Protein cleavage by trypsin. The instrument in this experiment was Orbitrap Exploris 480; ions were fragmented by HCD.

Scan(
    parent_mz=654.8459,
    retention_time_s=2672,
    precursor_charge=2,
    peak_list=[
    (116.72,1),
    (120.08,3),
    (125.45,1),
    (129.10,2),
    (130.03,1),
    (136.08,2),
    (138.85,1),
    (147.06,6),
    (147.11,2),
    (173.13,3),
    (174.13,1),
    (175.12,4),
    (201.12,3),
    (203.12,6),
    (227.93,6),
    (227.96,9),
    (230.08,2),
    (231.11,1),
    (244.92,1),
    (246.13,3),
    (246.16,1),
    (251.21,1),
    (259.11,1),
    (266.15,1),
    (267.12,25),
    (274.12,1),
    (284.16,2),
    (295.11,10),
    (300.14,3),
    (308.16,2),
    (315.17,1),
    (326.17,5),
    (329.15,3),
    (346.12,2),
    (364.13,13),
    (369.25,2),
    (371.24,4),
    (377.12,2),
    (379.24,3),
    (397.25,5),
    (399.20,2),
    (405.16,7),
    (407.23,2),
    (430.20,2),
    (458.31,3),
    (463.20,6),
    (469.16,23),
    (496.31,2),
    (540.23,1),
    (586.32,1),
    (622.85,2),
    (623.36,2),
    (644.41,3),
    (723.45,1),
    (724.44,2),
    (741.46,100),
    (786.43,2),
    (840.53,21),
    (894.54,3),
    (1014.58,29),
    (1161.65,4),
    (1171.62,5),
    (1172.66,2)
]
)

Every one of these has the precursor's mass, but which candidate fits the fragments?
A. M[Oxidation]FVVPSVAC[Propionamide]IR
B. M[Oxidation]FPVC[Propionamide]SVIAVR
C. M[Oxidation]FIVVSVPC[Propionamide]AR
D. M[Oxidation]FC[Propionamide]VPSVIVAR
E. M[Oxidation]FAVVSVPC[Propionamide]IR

Choice D (M[Oxidation]FC[Propionamide]VPSVIVAR). Per candidate, the matched b and y ions number 4 for A, 6 for B, 5 for C, 11 for D and 4 for E.

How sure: 0.90
Marked peaks: y1+ = 175.12; y2+ = 246.16; y4+ = 458.31; y6+ = 644.41; y7+ = 741.46; y7++ = 371.24; y8+ = 840.53; y9+ = 1014.58; y10+ = 1161.65; b2+ = 295.11; b3+ = 469.16; y7-H2O+ = 723.45; y7-NH3+ = 724.44; b2-CH4SO+ = 231.11; b3-CH4SO+ = 405.16; a2+ = 267.12; precursor-CH4SO++ = 622.85; int(C[Propionamide]V-CO) = 246.13; int(VPS-H2O) = 266.15; int(C[Propionamide]V) = 274.12; int(VPS) = 284.16; int(PSVI) = 397.25; int(PSVIV) = 496.31; imm. F = 120.08